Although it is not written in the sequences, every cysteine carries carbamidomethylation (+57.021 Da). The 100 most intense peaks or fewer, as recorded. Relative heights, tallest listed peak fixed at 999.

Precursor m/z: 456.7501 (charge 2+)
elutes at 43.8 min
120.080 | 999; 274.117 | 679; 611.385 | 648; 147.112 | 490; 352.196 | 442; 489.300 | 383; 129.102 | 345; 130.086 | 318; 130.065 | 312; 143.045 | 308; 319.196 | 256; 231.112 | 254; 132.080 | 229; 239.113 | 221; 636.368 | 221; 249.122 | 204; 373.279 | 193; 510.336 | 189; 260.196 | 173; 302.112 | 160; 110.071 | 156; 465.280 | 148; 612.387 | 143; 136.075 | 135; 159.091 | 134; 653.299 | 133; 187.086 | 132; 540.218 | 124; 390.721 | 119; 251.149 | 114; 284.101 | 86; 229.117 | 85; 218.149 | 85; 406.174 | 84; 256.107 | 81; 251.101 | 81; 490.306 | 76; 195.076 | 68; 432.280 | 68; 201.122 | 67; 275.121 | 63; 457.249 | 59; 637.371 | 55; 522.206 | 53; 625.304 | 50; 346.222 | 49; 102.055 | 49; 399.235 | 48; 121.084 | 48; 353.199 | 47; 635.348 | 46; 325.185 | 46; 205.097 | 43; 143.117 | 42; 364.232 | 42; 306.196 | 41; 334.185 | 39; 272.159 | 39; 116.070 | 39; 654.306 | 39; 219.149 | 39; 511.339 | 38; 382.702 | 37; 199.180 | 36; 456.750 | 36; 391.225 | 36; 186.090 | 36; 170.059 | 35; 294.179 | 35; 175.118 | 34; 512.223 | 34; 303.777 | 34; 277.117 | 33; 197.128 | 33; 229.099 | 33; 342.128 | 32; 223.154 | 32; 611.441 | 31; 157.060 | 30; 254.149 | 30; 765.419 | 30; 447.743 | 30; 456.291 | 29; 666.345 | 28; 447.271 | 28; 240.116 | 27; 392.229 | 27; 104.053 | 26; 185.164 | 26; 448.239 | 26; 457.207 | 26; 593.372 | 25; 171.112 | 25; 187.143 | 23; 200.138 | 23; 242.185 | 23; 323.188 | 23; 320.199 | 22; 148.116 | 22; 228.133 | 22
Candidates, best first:
1) DWTHLLK (very high)
Mass error: -0.9 ppm; Matched intensity: 48%; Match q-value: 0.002; From protein: S-methyl-5'-thioadenosine phosphorylase (LOC116299159, A0A6P8I522); Residues: 258-264; Observed mass: 911.486 Da; Residues the ladder does not order: none
Annotation:
ion	m/z
y1	147.112
y2	260.196
y3	373.279
y4	510.336
y5	611.385
y5^2+	306.196
y6^2+	399.235
b2	302.112
b4	540.218
b5	653.299
y1-H2O	129.102
y1-NH3	130.086
y2-H2O	242.185
y5-H2O	593.372
y6-NH3^2+	390.721
b2-H2O	284.101
b4-H2O	522.206
a2	274.117
a4	512.223
a5	625.304
p-H2O^2+	447.743
p-NH3^2+	448.239
p^2+	456.750
int. THL-H2O	334.185
int. THL	352.196
int. HLL	364.232
int. THLL	465.280
immonium H	110.071
immonium W	159.091
y1 13C	148.116
a2 13C	275.121
int. THL 13C	353.199
y6-NH3^2+ 13C	391.225
y4 13C	511.339
y5 13C	612.387
b5 13C	654.306

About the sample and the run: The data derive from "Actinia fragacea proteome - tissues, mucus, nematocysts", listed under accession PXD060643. The material is from Actinia fragacea. Sample details: extract: SDT buffer protein extract, trypsin digest. Digestion was done with trypsin. Tandem mass spectra were obtained on Q Exactive HF by means of HCD fragmentation.